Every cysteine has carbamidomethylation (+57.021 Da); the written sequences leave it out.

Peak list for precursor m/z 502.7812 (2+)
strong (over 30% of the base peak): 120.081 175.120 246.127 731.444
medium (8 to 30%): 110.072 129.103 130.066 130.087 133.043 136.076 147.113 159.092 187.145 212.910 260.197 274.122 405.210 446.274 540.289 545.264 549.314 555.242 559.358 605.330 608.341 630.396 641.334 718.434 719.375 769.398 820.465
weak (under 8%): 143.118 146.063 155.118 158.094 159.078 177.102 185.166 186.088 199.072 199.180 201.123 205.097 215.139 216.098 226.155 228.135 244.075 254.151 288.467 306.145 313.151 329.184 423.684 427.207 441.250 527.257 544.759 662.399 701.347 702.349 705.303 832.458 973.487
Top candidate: CLTALASLR - high
Chemical formula: C42H77N13O13S
Intensity explained: 24%
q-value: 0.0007
Observed mass: 1003.548 Da
Order taken from the database: C1-L2, A6-L8
Fragment annotation:
mz,ion
133.043,a_1
158.094,y_1-NH3
175.120,y_1
246.127,a_2
274.122,b_2
446.274,y_4
559.358,y_5
630.396,y_6
731.444,y_7

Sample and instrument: The sample under study is from Danio rerio. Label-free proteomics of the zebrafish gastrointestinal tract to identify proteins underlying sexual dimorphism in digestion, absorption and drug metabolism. Recorded for this sample: material: gastrointestinal tract. Proteolysis: trypsin. Acquisition: HCD on Q Exactive HF.